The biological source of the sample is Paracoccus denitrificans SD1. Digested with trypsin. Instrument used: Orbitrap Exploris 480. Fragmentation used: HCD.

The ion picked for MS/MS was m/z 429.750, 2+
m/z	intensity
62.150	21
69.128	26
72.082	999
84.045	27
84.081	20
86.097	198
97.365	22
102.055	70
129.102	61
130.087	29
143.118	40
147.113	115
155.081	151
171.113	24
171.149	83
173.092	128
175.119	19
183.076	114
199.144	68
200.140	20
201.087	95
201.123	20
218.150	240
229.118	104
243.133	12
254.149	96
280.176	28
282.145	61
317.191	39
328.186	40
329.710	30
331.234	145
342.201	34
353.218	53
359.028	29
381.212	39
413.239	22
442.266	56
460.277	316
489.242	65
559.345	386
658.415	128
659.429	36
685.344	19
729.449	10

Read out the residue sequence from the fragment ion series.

A neutral mass of 857.485 Da follows from the precursor at m/z 429.750 with charge 2+.

Here is the y series, read from the C-terminus and starting from water plus a proton (19.018):
y1 147.113: +128.095 = K
y2 218.150: +71.037 = A
y3 331.234: +113.084 = L/I
y4 460.277: +129.043 = E
y5 559.345: +99.068 = V
y6 658.415: +99.070 = V
y7 729.449: +71.034 = A
Delta (MH+ - last y): 129.04 = E

matched_peptide = EAVVEIAK; calculated_mass = 857.486 Da. Telling L from I takes more than these masses.

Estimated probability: 99%
Assigned peaks:
y1 +K 147.113
y2 +A 218.150
y3 +I 331.234
y4 +E 460.277
y5 +V 559.345
y5^2 280.176
y6 +V 658.415
y6^2 329.710
y7 +A 729.449
b2 +EA 201.087
y1-18 129.102
y1-17 130.087
y2-18 200.140
y2-17 201.123
y4-18 442.266
b2-18 183.076
b3-18 282.145
b4-18 381.212
a1 102.055
a2 173.092
internal AV-28 143.118
internal AV 171.113
internal VV-28 171.149
internal VV 199.144
internal VE 229.118
internal EI 243.133
internal VVE 328.186
internal VEI 342.201
internal VEIA 413.239
imm V 72.082
imm E-18 84.045
imm K-17 84.081
imm L/I 86.097